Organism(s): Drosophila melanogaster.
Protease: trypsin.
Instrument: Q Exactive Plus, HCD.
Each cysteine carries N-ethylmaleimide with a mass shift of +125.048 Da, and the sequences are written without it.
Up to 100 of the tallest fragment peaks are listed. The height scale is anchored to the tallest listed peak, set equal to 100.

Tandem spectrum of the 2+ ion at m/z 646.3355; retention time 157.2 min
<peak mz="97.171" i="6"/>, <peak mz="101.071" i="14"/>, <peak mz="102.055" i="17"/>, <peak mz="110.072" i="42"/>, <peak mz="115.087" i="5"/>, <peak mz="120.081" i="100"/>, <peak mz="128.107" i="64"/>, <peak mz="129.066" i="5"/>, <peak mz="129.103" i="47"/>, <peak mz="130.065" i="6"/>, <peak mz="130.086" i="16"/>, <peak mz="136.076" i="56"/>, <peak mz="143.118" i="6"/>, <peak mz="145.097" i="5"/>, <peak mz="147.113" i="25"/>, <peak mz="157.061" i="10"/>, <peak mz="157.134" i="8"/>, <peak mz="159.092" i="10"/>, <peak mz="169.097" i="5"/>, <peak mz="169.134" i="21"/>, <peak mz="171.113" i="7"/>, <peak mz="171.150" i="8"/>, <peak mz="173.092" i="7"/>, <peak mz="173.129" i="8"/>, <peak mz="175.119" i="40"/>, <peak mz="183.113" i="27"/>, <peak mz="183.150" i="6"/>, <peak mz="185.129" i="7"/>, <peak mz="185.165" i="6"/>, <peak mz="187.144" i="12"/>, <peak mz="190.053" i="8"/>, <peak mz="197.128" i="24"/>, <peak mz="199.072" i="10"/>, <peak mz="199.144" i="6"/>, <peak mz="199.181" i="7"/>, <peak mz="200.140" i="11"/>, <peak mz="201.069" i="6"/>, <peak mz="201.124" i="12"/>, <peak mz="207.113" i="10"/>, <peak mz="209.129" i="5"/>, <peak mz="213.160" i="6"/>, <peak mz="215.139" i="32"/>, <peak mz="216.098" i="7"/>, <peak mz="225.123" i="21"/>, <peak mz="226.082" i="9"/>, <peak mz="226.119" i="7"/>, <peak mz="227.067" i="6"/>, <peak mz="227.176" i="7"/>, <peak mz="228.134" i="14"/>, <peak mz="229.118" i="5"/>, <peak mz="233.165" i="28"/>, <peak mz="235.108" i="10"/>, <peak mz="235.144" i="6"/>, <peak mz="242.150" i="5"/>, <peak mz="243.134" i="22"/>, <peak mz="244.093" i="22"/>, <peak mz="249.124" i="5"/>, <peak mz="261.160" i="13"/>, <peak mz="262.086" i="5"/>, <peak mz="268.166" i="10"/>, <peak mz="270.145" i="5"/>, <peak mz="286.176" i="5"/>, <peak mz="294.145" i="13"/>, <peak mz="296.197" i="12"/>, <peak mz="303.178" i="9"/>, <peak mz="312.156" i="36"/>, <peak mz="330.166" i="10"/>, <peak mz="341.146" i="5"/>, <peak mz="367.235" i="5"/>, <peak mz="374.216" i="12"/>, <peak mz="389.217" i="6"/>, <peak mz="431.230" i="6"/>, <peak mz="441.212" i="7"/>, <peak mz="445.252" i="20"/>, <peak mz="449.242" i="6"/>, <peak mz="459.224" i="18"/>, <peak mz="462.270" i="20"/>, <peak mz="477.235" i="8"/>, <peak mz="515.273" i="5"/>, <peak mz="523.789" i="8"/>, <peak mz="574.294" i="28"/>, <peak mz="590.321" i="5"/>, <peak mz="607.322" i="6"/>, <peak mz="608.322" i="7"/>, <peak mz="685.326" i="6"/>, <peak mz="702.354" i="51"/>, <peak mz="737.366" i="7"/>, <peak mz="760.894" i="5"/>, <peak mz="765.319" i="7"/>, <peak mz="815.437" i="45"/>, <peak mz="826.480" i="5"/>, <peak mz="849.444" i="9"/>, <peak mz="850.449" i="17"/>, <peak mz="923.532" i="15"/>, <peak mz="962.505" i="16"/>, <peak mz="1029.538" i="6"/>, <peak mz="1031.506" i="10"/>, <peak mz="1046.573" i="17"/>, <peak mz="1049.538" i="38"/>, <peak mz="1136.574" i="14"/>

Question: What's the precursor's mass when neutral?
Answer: Neutral mass = 2 × (m/z − 1.00728) = 1290.656 Da.

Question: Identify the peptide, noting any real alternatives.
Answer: (+42.01)-LSSFLQEAAQR
Match confidence: fairly confident

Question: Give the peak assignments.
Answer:
- 175.119: y1
- 303.178: y2
- 374.216: y3
- 445.252: y4
- 574.294: y5
- 702.354: y6
- 815.437: y7
- 962.505: y8
- 1049.538: y9
- 1136.574: y10
- 243.134: b2
- 330.166: b3
- 477.235: b4
- 590.321: b5
- 685.326: y6-17
- 225.123: b2-18
- 312.156: b3-18
- 459.224: b4-18
- 128.107: a1
- 215.139: a2
- 449.242: a4
- 207.113: int. SF-28
- 233.165: int. FL-28
- 235.108: int. SF
- 242.150: int. LQ
- 261.160: int. FL
- 389.217: int. FLQ
- 101.071: imm(Q)
- 102.055: imm(E)
- 120.081: imm(F)

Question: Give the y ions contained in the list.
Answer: y1, y2, y3, y4, y5, y6, y7, y8, y9 and y10.

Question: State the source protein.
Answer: Sarcolemmal membrane-associated protein (CG17494-RB, B5RJH6), residues 390 to 400; number of other genes with the same peptide: 1.

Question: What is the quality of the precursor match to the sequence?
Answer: The theoretical value, m/z 646.3357, yields a relative error of -0.3 ppm.